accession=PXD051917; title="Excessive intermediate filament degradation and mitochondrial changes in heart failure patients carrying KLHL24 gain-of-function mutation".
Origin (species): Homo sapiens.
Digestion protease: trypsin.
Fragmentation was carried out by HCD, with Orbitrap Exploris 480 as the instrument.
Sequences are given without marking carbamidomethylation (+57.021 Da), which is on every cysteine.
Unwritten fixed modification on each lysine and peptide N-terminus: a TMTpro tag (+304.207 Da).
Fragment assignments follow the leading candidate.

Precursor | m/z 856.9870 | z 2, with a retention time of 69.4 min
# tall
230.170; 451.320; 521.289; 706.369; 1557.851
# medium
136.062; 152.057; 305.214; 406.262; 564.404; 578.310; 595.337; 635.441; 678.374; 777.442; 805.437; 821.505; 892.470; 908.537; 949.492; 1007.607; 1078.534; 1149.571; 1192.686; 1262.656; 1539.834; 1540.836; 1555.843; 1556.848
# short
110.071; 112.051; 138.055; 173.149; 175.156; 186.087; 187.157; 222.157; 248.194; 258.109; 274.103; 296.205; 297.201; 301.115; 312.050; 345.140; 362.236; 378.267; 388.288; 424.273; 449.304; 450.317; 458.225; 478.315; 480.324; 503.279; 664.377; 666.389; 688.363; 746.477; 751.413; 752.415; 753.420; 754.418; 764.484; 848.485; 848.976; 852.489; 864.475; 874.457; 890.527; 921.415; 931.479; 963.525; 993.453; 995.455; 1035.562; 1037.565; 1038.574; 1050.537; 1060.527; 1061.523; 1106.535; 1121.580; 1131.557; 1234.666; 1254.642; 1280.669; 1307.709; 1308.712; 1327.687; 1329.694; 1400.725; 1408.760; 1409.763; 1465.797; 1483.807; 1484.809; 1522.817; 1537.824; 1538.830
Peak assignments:
| m/z | ion |
|---|---|
| 451.320 | y(1) |
| 706.369 | b(4) |
| 521.289 | b(2) |
| 908.537 | y(6) |
| 1078.534 | b(8) |
| 805.437 | b(5) |
| 1149.571 | b(9) |
| 635.441 | y(3) |
| 305.214 | tag ion |
| 564.404 | y(2) |
| 406.262 | b(1) |
| 678.374 | a(4) |
| 821.505 | y(5) |
| 892.470 | b(6) |
| 1262.656 | b(10) |
| 1192.686 | y(9) |
| 777.442 | a(5) |
| 578.310 | b(3) |
| 1007.607 | y(7) |
| 949.492 | b(7) |
| 1050.537 | a(8) |
| 764.484 | y(4) |
| 345.140 | int. SGEA |
| 874.457 | b(6)-H2O |
| 378.267 | a(1) |
| 931.479 | b(7)-H2O |
| 1308.712 | y(10) isotope |
| 301.115 | int. DGQ |
| 1234.666 | a(10) |
| 1131.557 | b(9)-H2O |
| 274.103 | int. SGE |
| 1307.709 | y(10) |
| 864.475 | a(6) |
| 1121.580 | a(9) |
| 186.087 | int. GQ |
| 890.527 | y(6)-H2O |
| 746.477 | y(4)-H2O |
| 503.279 | b(2)-H2O |
| 1060.527 | b(8)-H2O |
| 688.363 | b(4)-H2O |
| 258.109 | int. GEA |
ID: TDGQVSGEAIK
Certainty: high, 99%
PTMs: only the fixed ones; Calculated mass: 1711.9602 Da; Share of listed intensity explained: 64%; Backbone bonds with an ion: 10 of 10; Source protein: Versican core protein (VCAN, P13611); Location: 2936-2946; Protein's organism: Homo sapiens